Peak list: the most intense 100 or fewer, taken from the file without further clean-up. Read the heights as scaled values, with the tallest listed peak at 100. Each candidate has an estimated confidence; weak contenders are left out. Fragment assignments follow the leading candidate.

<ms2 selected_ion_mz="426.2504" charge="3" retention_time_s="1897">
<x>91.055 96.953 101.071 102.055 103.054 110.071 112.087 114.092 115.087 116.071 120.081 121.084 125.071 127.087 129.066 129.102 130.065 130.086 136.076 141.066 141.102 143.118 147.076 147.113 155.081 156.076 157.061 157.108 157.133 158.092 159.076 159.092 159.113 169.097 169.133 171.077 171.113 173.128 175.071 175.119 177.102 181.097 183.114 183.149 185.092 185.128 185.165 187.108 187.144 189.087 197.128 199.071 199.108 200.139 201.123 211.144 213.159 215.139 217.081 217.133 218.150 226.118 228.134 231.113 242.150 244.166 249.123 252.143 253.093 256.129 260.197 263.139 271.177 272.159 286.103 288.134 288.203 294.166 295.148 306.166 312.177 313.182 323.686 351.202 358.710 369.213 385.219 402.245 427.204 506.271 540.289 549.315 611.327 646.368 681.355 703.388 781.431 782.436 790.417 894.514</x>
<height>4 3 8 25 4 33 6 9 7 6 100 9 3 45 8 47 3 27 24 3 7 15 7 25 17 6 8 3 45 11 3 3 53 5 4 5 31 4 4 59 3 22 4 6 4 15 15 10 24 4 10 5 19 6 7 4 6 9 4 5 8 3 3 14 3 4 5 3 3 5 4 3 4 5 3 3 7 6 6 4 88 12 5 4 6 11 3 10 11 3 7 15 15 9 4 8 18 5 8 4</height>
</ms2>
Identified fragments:
312.177	y2
175.119	y1
157.133	a2
110.071	H immonium
781.431	y7
185.128	b2
611.327	y5
313.182	y2 M+1
158.092	y1-NH3
369.213	internal PTIG
540.289	y4
295.148	y2-NH3
112.087	R-NH3 immonium
294.166	y2-H2O
782.436	y7 M+1
272.159	internal TIG
894.514	y8
306.166	y5²⁺
242.150	internal GIA
157.108	y1-H2O
Possible sequences: {"LAPTIGIAIDHR": "99%"}
Calculated monoisotopic mass: 1275.7299 Da; Share of listed intensity explained: 29%; Cleavages seen: 7 of 11; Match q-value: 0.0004
Probable second peptide in the scan: SVSSESGPFNLR (3+), giving b2 187.108, y2 288.203, y3 402.245, y4 549.315, y5 646.368, y6 703.388, y7 790.417

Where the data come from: The peptides come from proteins digested with trypsin. MS/MS fragmentation: HCD.